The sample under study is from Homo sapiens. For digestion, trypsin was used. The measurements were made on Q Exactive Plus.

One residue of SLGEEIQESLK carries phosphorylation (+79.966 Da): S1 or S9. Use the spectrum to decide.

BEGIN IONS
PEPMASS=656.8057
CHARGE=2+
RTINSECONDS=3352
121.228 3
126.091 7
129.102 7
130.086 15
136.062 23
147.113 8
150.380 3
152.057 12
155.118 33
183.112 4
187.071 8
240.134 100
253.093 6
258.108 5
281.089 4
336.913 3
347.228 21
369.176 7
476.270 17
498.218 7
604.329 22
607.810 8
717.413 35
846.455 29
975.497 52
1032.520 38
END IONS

Checked against y(6) at 717.413, y(8) at 975.497 and y(9) at 1032.520: S1 fits, no fit for S9. The site of modification is S1; the peptide is S(ph)LGEEIQESLK.

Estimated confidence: 99%
Marked peaks: y(1)-H2O at 129.102 | y(1)-NH3 at 130.086 | y(1) at 147.113 | b(2)-H3PO4 at 183.112 | internal GE at 187.071 | b(3)-H3PO4 at 240.134 | a(2) at 253.093 | internal QE at 258.108 | b(2) at 281.089 | y(3) at 347.228 | b(4)-H3PO4 at 369.176 | y(4) at 476.270 | b(5)-H3PO4 at 498.218 | y(5) at 604.329 | prec-H3PO4(2+) at 607.810 | y(6) at 717.413 | y(7) at 846.455 | y(8) at 975.497 | y(9) at 1032.520